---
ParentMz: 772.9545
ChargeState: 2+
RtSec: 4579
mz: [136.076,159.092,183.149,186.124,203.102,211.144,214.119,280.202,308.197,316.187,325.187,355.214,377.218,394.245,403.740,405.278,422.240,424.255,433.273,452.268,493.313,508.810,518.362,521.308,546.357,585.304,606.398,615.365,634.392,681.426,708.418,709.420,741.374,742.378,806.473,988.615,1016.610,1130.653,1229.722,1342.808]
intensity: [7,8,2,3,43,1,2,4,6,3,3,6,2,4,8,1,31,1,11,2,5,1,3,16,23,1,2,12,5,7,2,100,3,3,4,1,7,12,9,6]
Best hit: (+304.21)-QIYPPINVLPS
Assignment confidence: 99%
Not ruled out: none found
PTMs: a TMTpro tag on the N-terminus
Monoisotopic mass: 1543.8935 Da
Matched intensity: 83%
Bonds covered: 8 of 10
Neutral mass: 1543.894 Da
Specificity: one end was not made by the enzyme
Annotation: 203.10: y2+, 316.19: y3+, 433.27: b1+, 546.36: b2+, 709.42: b3+, 806.47: b4+, 1016.61: b6+, 1130.65: b7+, 1229.72: b8+, 1342.81: b9+, 405.28: a1+, 518.36: a2+, 681.43: a3+, 988.62: a6+, 183.15: internal PI-CO, 186.12: internal NV-CO, 211.14: internal PI, 214.12: internal NV, 308.20: internal PPI, 325.19: internal PIN, 422.24: internal PPIN, 424.26: internal PINV, 521.31: internal PPINV, 634.39: internal PPINVL, 136.08: imm Y

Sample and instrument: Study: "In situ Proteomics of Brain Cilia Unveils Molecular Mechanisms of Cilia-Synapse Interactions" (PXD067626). Species of origin: Mus musculus. The enzyme used for digestion was trypsin. The experiment used HCD for fragmentation.